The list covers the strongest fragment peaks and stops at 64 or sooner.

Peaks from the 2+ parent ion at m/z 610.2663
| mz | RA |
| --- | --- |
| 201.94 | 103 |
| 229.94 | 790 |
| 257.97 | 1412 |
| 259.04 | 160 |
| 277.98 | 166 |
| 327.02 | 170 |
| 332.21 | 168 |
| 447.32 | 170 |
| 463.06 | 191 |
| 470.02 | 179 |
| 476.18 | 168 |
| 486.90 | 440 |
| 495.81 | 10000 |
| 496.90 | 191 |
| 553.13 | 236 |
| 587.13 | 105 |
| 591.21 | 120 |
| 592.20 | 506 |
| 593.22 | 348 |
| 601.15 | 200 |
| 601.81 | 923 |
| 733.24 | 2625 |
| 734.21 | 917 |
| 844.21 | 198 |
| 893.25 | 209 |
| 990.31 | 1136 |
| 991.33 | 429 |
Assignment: NDPC[+57.0215]PC[+57.0215]GSGKK
Chance of being right: 99%
Close rivals: none in contention
Modifications: carbamidomethylation on C4 and carbamidomethylation on C6 | Chemical formula: C47H78N16O18S2 | Monoisotopic mass: 1218.5121 Da | Precursor neutral mass: 1218.518 Da | Residues the ladder does not order: P5-S8, G9-K11
Fragment ions:
- y3, 332.21
- y7, 733.24
- y8, 893.25
- y9, 990.31
- y9++, 495.81
- y10++, 553.13
- b2, 229.94
- b3, 327.02
- y2-NH3, 257.97
- b4-NH3, 470.02
- a2, 201.94
- precursor-H2O++, 601.15
- y7 iso1, 734.21
- y9 iso1, 991.33

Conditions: The origin of the sample is Escherichia coli. Cells lysed in urea/SDS with bead beating, reduced, alkylated, S-trap trypsin digestion, C18 desalting; nano reversed-phase C18 LC, 150 min gradient, LTQ Orbitrap Elite data-dependent top-20 CID. Digestion: trypsin. Setup: LTQ Orbitrap Elite, CID. MS2 resolution: low (0.5 m/z tolerance).